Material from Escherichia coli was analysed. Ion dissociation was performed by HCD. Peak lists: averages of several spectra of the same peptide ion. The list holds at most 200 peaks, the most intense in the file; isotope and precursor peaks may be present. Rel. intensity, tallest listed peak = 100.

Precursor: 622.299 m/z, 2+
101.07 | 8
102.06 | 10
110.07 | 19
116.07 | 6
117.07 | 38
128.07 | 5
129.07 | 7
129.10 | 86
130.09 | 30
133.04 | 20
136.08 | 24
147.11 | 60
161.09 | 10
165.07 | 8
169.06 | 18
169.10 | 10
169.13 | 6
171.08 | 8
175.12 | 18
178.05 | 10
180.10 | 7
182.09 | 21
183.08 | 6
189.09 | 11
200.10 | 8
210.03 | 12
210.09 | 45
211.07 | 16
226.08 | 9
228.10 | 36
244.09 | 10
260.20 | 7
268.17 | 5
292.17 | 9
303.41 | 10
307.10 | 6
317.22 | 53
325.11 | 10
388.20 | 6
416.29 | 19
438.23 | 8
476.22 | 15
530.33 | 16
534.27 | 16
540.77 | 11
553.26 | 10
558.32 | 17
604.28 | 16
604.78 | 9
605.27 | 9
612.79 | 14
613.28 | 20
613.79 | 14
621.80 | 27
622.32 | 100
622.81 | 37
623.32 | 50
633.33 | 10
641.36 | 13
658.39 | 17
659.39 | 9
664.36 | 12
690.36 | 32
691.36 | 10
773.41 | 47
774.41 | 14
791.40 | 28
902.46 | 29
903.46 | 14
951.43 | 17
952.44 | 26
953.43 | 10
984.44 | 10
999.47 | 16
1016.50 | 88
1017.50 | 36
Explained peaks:
147.11	y1
260.20	y2
317.22	y3
416.29	y4
530.33	y5
658.39	y6
773.41	y7
902.46	y8
1016.50	y9
228.10	b2
129.10	y1-H2O
130.09	y1-NH3
641.36	y6-NH3
999.47	y9-NH3
210.09	b2-H2O
211.07	b2-NH3
325.11	b3-NH3
200.10	a2
226.08	internal NE-H2O
244.09	internal NE
101.07	immonium Q
102.06	immonium E
659.39	y6 isotope
774.41	y7 isotope
903.46	y8 isotope
1017.50	y9 isotope
Proposed sequence: [+42.0106]-GQNEDQNVGIK
ID confidence: 0.99
PTMs: acetylation on the N-terminus | Elemental formula: C50H82N16O21 | Monoisotopic mass: 1242.5840 Da | Matched intensity: 46% | From protein: Chaperonin GroEL (groEL, P0A6F5) | Position in protein: 431-441 | Taxon: Escherichia coli | Order not fixed by the main ion series: G1-Q2